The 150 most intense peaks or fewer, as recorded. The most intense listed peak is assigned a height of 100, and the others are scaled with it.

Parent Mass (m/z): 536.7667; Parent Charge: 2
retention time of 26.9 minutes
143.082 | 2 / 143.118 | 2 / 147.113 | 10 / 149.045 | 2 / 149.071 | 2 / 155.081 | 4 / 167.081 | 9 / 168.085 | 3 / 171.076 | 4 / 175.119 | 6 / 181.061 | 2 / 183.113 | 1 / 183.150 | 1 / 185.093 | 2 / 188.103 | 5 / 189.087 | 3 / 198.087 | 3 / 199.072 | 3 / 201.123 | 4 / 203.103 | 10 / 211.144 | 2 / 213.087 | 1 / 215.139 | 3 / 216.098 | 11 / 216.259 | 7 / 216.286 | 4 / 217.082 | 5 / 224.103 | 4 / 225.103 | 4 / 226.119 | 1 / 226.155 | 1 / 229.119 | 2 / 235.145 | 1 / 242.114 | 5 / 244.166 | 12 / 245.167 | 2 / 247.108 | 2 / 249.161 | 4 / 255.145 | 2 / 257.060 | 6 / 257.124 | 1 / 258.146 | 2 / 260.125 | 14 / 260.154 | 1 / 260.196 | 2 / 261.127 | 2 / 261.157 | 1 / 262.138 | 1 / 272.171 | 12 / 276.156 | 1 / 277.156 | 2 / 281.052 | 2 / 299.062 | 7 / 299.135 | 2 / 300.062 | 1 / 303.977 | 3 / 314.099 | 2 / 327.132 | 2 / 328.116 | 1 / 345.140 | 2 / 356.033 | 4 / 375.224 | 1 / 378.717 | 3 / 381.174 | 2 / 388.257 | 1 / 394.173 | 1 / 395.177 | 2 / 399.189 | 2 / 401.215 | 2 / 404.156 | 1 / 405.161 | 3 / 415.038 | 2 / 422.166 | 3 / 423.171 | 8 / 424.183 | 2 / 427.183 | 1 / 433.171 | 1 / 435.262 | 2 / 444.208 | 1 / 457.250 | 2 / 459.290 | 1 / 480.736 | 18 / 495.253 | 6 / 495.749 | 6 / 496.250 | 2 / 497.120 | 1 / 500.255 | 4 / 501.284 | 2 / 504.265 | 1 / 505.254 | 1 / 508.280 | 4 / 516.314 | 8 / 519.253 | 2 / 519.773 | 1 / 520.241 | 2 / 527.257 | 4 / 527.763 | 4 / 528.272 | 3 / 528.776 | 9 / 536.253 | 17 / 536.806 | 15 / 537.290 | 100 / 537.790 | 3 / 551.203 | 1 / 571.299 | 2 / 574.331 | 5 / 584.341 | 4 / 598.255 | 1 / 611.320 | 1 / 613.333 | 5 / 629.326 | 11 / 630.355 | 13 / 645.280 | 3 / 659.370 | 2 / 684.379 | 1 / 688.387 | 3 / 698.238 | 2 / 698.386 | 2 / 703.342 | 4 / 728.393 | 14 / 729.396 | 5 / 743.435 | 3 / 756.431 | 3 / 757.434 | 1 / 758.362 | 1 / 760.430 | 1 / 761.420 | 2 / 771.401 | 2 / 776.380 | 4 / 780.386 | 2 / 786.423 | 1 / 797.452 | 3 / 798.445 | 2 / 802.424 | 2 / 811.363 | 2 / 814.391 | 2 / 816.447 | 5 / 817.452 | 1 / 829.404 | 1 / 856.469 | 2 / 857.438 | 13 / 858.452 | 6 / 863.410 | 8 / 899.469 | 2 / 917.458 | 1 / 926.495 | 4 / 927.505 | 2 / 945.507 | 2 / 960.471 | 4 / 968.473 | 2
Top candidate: NTEVEVEPR (99%)
PTMs: none | Calculated mass: 1071.5197 Da | Precursor error: -0.8 ppm | Bonds covered: 6 of 8 | Protein match: DSN1 component of MIS12 kinetochore complex (DSN1, A6QQ81) | Protein positions: 248-256 | Residues the ladder does not order: N1-T2, E5-V6
Explained peaks: y1+ +R at 175.119 | y2+ +P at 272.171 | y3+ +E at 401.215 | y5+ +EV at 629.326 | y6+ +V at 728.393 | y7+ +E at 857.438 | b2+ +NT at 216.098 | b3+ +E at 345.140 | b4+ +V at 444.208 | y2-NH3+ at 255.145 | y5-H2O+ at 611.320 | b2-H2O+ at 198.087 | b2-NH3+ at 199.072 | b3-H2O+ at 327.132 | b3-NH3+ at 328.116 | b4-NH3+ at 427.183 | a2+ at 188.103 | y6+ iso1 at 729.396

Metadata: The biological material was derived from Bos taurus. Experimental condition: material: testes parenchyma. Protease: trypsin. Fragment spectra were generated by HCD and measured on Q Exactive.